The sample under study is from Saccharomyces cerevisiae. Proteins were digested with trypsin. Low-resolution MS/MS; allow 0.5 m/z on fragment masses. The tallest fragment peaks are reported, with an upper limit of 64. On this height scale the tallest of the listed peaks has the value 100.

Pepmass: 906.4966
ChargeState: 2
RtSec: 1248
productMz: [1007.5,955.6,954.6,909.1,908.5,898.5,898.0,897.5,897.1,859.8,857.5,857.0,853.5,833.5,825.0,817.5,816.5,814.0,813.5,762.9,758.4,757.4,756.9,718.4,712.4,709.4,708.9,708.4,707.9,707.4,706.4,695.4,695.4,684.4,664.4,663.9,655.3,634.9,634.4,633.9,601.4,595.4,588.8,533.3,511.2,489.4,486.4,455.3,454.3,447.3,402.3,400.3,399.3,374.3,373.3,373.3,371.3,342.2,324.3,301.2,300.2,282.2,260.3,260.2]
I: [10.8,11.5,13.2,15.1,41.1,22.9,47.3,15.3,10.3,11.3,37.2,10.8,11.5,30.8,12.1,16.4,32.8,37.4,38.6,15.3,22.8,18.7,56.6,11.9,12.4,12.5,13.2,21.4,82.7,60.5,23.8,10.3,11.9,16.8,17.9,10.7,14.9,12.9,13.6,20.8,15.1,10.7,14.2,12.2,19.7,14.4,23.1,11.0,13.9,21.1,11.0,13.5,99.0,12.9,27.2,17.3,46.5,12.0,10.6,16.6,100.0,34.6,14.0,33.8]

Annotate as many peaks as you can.
260.2 -> y2 | 282.2 -> b3-18 | 300.2 -> b3 | 371.3 -> a4 | 373.3 -> y3 | 399.3 -> b4 | 400.3 -> b4+i | 486.4 -> y4 | 601.4 -> y5 | 633.9 -> y11(2+) | 707.4 -> y12(2+) | 756.9 -> y13(2+) | 813.5 -> y14(2+) | 816.5 -> b8 | 817.5 -> b8+i | 833.5 -> b15(2+) | 857.0 -> y15(2+) | 897.5 -> parent-18(2+)

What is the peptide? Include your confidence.
VSLVFGNVHEEDILLK
Chance of being right: 0.99